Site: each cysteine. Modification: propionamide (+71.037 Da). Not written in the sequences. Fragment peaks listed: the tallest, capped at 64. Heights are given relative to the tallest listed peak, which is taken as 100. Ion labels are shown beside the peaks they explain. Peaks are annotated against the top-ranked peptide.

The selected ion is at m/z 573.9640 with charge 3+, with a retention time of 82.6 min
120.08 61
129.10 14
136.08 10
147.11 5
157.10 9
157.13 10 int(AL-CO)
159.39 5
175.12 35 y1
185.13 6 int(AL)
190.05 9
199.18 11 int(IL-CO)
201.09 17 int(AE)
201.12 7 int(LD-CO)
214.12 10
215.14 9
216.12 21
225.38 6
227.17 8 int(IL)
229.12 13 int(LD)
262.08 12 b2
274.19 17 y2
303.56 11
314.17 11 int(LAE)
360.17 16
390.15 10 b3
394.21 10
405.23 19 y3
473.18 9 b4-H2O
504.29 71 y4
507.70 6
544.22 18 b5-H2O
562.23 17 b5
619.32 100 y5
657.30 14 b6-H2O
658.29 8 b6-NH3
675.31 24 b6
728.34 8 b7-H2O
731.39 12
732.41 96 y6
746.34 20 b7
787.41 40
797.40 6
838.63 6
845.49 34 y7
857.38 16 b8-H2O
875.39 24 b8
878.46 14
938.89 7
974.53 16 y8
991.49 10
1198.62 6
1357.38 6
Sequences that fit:
  SCQTALAEILDVMVR, near certain, 99%
Molecular formula: C72H126N20O24S2 | Theoretical neutral mass: 1718.8695 Da | Error: +0.4 ppm | Backbone bonds with an ion: 12 of 14 | From protein: Isoleucine--tRNA ligase, mitochondrial (IARS2, G3MWG4) | Protein's organism: Bos taurus

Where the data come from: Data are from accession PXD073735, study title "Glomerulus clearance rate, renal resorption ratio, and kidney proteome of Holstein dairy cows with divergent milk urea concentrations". Source species: Bos taurus. Sample details: strain: German Holstein; material: kidney cortex and medulla; medium: total mixed ration, 15% crude protein. The digestion used trypsin. Data acquired on Q Exactive HF.